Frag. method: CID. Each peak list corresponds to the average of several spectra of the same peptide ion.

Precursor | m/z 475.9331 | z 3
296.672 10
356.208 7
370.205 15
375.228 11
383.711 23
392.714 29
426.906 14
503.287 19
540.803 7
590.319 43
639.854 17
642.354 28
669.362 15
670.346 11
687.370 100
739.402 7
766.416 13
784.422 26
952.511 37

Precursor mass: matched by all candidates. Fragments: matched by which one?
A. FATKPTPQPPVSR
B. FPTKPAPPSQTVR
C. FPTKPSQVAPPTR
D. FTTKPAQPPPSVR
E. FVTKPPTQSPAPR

B: FPTKPAPPSQTVR. Ion matches (b and y): 1 for A, 12 for B, 3 for C, 1 for D and 2 for E.

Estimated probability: 0.99
Annotation:
mz,ion
687.370,y6
590.319,y5
952.511,y9
392.714,y7 2+
642.354,b6
784.422,y7
383.711,y7-H2O 2+
503.287,y4
639.854,y12 2+
669.362,y6-H2O
370.205,b7 2+
426.906,y12 3+
766.416,y7-H2O
375.228,y3
670.346,y6-NH3
540.803,y10 2+
739.402,b7